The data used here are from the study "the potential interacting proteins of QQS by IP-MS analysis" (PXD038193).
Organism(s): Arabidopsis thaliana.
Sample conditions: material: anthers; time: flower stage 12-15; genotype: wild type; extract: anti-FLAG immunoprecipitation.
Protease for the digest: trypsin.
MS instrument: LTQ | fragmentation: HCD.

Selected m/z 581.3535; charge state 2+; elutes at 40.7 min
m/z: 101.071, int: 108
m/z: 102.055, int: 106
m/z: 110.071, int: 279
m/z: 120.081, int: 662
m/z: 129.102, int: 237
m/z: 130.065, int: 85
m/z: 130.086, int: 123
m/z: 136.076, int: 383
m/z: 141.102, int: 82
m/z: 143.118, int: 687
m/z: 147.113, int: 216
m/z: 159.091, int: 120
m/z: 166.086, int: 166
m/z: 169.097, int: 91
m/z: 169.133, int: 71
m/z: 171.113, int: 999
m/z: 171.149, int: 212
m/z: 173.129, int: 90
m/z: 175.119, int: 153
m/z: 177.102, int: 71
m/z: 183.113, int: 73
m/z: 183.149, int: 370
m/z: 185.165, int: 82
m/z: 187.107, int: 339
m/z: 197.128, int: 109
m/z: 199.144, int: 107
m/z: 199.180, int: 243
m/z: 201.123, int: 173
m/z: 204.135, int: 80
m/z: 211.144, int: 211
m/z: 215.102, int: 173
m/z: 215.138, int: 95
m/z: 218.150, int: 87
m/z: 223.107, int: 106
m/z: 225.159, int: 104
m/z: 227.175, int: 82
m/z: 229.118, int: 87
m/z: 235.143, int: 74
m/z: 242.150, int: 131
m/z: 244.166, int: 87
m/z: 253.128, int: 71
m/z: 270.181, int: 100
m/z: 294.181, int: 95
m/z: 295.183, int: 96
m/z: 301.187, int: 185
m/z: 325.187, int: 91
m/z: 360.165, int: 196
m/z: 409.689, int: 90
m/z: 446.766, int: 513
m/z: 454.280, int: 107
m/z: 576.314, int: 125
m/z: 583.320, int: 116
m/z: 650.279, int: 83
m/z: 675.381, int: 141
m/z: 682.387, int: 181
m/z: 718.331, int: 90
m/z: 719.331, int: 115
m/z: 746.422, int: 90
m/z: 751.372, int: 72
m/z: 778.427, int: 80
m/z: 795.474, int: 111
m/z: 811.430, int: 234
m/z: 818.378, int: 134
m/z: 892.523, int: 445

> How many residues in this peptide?
Residue count: 11.

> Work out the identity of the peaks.
147.113 [y1 +K], 218.150 [y2 +A], 454.280 [y4 +HV], 682.387 [y6 +LD], 795.474 [y7 +L], 892.523 [y8 +P], 446.766 [y8^2], 171.113 [b2 +GL], 270.181 [b3 +V], 129.102 [y1-H2O], 130.086 [y1-NH3], 201.123 [y2-NH3], 143.118 [a2], 576.314 [int. PLLDH], 675.381 [int. PLLDHV], 110.071 [H immonium]

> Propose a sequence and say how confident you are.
{"GLVPLLDHVAK": 0.99}

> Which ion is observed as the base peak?
m/z 171.113 is labelled b2, which refers to the first 2 residues (GL), charge 1+.